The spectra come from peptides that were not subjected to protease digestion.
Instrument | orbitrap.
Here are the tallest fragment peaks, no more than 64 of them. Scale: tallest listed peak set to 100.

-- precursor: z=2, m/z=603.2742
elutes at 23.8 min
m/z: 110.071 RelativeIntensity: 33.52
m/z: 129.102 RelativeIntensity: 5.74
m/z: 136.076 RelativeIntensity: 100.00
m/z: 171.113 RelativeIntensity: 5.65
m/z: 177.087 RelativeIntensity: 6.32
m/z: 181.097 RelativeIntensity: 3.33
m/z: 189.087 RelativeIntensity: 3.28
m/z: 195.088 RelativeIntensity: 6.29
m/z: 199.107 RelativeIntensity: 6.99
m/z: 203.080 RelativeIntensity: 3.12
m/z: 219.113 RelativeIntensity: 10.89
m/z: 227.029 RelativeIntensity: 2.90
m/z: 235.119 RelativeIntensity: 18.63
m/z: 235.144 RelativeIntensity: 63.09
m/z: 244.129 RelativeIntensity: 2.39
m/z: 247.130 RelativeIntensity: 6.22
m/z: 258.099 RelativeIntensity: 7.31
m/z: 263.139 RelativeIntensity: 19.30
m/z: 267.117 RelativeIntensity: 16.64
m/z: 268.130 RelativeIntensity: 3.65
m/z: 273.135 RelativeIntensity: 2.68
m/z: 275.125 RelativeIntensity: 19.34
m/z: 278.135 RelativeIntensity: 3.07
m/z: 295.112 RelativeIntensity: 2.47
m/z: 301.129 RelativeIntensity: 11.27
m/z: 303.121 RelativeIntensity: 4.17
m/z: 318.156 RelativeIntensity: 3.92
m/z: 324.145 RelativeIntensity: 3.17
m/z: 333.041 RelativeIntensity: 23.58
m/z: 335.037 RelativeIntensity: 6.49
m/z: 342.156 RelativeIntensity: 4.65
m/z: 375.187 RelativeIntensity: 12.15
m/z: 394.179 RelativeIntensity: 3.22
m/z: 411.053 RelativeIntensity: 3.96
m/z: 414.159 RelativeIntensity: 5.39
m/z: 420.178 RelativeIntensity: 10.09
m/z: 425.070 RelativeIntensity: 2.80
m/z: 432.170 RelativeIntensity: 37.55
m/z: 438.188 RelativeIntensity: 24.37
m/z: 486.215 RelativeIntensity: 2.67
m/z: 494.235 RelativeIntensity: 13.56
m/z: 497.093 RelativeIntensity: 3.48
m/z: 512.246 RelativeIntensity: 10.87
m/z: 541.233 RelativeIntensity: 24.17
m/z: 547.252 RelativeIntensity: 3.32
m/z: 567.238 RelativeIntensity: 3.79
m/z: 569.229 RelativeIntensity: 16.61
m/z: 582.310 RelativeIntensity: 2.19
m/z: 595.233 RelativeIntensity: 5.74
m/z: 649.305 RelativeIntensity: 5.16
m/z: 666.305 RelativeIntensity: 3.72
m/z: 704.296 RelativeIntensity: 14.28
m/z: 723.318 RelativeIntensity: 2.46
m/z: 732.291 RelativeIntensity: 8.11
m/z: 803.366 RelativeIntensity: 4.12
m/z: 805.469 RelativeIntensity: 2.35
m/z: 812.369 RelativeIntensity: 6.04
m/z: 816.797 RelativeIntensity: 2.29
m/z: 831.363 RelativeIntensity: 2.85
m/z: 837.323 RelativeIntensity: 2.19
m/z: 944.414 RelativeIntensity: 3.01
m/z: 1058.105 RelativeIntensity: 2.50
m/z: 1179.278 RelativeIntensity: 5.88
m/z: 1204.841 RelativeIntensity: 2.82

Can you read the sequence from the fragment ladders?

The 2+ precursor ion, m/z 603.2742, has neutral mass 1204.534 Da.

With water plus a proton (19.018) as the starting point, the y ladder from the C-terminus reads:
y2 177.087: +158.069 = a gap that could be A + S, or G + T
y3 278.135: +101.048 = T
y4 375.187: +97.052 = P
y5 512.246: +137.059 = H
y6 649.305: +137.059 = H
y7 812.369: +163.064 = Y
Step from the final y ion to the whole peptide (MH+): 393.17 = a gap, not read here

b series, reading in from the N-terminus, initial value a proton (1.007):
b2 263.139: +262.132 = a gap that could be V + Y
b3 394.179: +131.040 = M
b? 831.363: +437.184 = a gap, not read here

Sequence with mass gaps: {262.132}MYHHPT{158.069}.

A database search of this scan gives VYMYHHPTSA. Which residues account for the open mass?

262.132 Da is VY, whose residues add up to 262.132.
158.069 Da is SA, whose residues add up to 158.069.
Whole peptide: calculated 1204.534 Da, measured 1204.534.

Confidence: 0.99
Annotated peaks:
| m/z | ion |
|---|---|
| 177.087 | y2 +SA |
| 278.135 | y3 +T |
| 375.187 | y4 +P |
| 512.246 | y5 +H |
| 649.305 | y6 +H |
| 812.369 | y7 +Y |
| 263.139 | b2 +VY |
| 394.179 | b3 +M |
| 831.363 | b6 +YHH |
| 494.235 | y5-H2O |
| 235.144 | a2 |
| 803.366 | a6 |
| 171.113 | PT-CO internal |
| 181.097 | PT-H2O internal |
| 189.087 | TS internal |
| 199.107 | PT internal |
| 235.119 | HP internal |
| 247.130 | HH-CO internal |
| 267.117 | YM-CO internal |
| 273.135 | YH-CO internal |
| 275.125 | HH internal |
| 295.112 | YM internal |
| 301.129 | YH internal |
| 432.170 | MYH internal |
| 438.188 | YHH internal |
| 569.229 | MYHH internal |
| 595.233 | YMYH internal |
| 110.071 | imm(H) |
| 136.076 | imm(Y) |